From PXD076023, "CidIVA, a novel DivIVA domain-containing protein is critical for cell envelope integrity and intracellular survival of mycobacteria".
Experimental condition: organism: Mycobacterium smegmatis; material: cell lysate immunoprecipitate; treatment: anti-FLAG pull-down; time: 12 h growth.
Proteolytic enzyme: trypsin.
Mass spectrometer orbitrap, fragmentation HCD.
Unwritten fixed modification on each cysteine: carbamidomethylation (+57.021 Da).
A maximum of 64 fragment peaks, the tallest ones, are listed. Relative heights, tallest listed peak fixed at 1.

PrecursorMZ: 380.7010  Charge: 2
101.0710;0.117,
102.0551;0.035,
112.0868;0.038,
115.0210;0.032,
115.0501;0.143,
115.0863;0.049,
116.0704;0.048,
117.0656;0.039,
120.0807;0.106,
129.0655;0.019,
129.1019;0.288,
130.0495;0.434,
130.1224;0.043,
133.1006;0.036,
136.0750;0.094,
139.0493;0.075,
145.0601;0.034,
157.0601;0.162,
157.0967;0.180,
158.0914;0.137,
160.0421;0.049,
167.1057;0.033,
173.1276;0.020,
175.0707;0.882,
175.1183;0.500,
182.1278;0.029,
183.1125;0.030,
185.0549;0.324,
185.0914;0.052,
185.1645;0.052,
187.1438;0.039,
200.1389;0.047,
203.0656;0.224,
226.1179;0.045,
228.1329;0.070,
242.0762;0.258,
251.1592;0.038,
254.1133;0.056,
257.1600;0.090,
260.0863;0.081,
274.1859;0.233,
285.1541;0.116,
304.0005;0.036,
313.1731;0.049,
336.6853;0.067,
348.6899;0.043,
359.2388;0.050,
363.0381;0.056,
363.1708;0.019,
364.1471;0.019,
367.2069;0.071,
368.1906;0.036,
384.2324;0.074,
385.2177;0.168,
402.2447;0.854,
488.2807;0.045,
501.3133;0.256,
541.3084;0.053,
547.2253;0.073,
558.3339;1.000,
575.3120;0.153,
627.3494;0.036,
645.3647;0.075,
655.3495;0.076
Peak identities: 175.12 is y1 +R; 274.19 is y2 +V; 402.24 is y3 +Q; 501.31 is y4 +V; 251.16 is y4++; 558.33 is y5 +G; 645.36 is y6 +S; 203.07 is b2 +DS; 260.09 is b3 +G; 158.09 is y1-NH3; 257.16 is y2-NH3; 384.23 is y3-H2O; 385.22 is y3-NH3; 541.31 is y5-NH3; 627.35 is y6-H2O; 185.05 is b2-H2O; 242.08 is b3-H2O; 175.07 is a2; 117.07 is internal-SG-CO; 129.10 is internal-GV-CO; 145.06 is internal-SG; 157.10 is internal-GV; 200.14 is internal-VQ-CO; 228.13 is internal-VQ; 285.15 is internal-GVQ; 101.07 is Q immonium; 112.09 is R-NH3 immonium
Peptide candidates:
#1 DSGVQVR (99%)
Modified residues: none; Formula: C30H53N11O12; Calculated mass: 759.3875 Da; Precursor mass error: -0.1 ppm; Order taken from the database: none